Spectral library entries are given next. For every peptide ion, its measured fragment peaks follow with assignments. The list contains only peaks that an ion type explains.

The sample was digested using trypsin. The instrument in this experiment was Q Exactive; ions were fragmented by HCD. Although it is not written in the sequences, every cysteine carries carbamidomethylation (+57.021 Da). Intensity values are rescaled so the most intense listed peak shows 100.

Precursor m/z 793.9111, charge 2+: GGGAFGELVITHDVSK
• 120.081(16) "imm(F)"
• 129.103(17) "y1-H2O+"
• 147.113(13) "y1+"
• 172.072(31) "b3+"
• 187.072(5) "internal-GE"
• 215.115(46) "a4+"
• 234.146(27) "y2+"
• 243.110(56) "b4+"
• 253.093(5) "internal-HD"
• 300.157(11) "internal-GEL"
• 333.214(16) "y3+"
• 334.142(16) "internal-FGE"
• 352.162(8) "internal-HDV"
• 354.142(19) "internal-THD"
• 362.183(45) "a5+"
• 390.177(21) "b5+"
• 399.224(9) "internal-GELV"
• 448.243(24) "y4+"
• 453.210(15) "internal-THDV"
• 467.226(11) "internal-ITHD"
• 558.231(25) "b7-H2O+"
• 576.245(11) "b7+"
• 585.302(40) "y5+"
• 599.329(12) "y11++"
• 668.330(5) "y6-H2O+"
• 671.317(13) "b8-H2O+"
• 672.862(23) "y12++"
• 686.348(77) "y6+"
• 689.321(19) "b8+"
• 770.383(10) "b9-H2O+"
• 781.426(5) "y7-H2O+"
• 785.409(9) "p-NH3++"
• 788.400(18) "b9+"
• 799.433(95) "y7+"
• 898.502(89) "y8+"
• 1011.588(65) "y9+"
• 1122.614(5) "y10-H2O+"
• 1140.627(29) "y10+"
• 1179.631(8) "y11-H2O+"
• 1197.650(100) "y11+"
• 1254.622(9) "b13+"
• 1344.722(29) "y12+"
• 1353.682(10) "b14+"
Match confidence: almost certain

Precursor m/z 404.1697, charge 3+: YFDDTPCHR
• 120.081(43) "imm(F)"
• 136.076(100) "imm(Y)"
• 175.120(24) "y1+"
• 203.066(3) "internal-DD-CO"
• 231.062(13) "internal-DD"
• 235.108(8) "internal-FD-CO"
• 263.102(10) "internal-FD"
• 283.145(32) "a2+"
• 285.135(31) "y4++"
• 312.178(11) "y2+"
• 326.653(4) "y5-H2O++"
• 332.110(3) "internal-DDT"
• 335.659(20) "y5++"
• 378.129(9) "internal-FDD"
• 384.167(2) "y6-H2O++"
• 441.681(4) "y7-H2O++"
• 450.685(7) "y7++"
• 472.208(15) "y3+"
• 524.223(8) "y8++"
• 569.263(88) "y4+"
• 670.309(21) "y5+"
• 785.336(15) "y6+"
• 900.363(11) "y7+"
Match confidence: almost certain